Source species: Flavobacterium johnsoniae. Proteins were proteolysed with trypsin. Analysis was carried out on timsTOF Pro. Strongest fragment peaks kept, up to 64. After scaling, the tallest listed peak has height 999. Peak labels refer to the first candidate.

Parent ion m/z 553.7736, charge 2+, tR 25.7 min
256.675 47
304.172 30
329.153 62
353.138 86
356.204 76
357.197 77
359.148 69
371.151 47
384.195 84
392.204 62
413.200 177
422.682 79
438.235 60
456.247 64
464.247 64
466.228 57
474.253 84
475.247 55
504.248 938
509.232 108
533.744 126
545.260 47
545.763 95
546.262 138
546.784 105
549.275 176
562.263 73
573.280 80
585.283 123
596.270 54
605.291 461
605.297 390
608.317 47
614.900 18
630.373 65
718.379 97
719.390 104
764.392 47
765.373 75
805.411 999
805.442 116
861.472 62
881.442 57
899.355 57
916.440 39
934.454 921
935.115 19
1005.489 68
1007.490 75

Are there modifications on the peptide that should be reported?
No.

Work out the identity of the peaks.
y4 = 504.248 | y5 = 605.297 | y6 = 718.379 | y7 = 805.411 | y8 = 934.454 | y9 = 1005.489 | y8-H2O = 916.440 | b6-H2O = 585.283 | precursor-NH3++ = 545.260

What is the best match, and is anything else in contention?
TAESITPEMK (99%)

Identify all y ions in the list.
y4, y5, y6, y7, y8 and y9.

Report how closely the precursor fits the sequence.
The expected m/z is 553.7735, making the error +0.1 ppm.

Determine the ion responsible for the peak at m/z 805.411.
The ion observed at m/z 805.411 is y7. It represents the last 7 residues (SITPEMK), charge 1+.

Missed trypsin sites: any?
No missed sites.